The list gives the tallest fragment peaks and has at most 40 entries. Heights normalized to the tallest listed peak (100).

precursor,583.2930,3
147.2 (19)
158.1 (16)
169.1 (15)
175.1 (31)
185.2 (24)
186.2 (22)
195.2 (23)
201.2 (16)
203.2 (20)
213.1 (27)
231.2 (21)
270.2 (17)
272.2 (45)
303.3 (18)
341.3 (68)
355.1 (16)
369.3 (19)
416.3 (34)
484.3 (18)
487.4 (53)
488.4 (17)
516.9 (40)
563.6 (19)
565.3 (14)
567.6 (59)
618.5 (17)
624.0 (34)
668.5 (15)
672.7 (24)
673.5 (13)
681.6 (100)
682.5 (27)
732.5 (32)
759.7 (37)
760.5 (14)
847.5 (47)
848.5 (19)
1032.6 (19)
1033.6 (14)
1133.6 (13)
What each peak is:
158.1 y1-17
175.1 y1
203.2 a2
213.1 b2-18
231.2 b2
270.2 b3-18
303.3 y2
369.3 b4-18
416.3 y3
484.3 b5-18
487.4 y4
488.4 y4 iso1
516.9 y8(2+)
567.6 y9(2+)
618.5 y5
624.0 y10(2+)
681.6 y11(2+)
732.5 y6
759.7 y13(2+)
847.5 y7
848.5 y7 iso1
1032.6 y8
1033.6 y8 iso1
1133.6 y9
Shortlist:
#1 ETGVDLTK[+57.0215]DNMALQR	0.90
Mods: carbamidomethylation on K8
Chemical formula: C71H122N22O27S
Theoretical neutral mass: 1746.8570 Da
Explained intensity: 66%
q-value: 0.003
Protein: Stress-70 protein, mitochondrial (HSPA9, P38646)
Protein positions: 293-307
Residues whose order the peaks leave open: E1-T2, G3-V4

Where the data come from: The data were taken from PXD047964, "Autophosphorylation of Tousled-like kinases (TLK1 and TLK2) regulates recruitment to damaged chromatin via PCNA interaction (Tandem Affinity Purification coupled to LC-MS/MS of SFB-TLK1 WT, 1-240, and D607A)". Taxon: Homo sapiens. Experimental condition: strain: HEK293T; material: cells; treatment: tandem affinity purification with SFB-TLK1 bait; extract: streptavidin and S-protein affinity purified complexes. Digestion enzyme: trypsin. The instrument was Orbitrap Fusion Lumos. Low-resolution MS/MS; allow 0.5 m/z on fragment masses.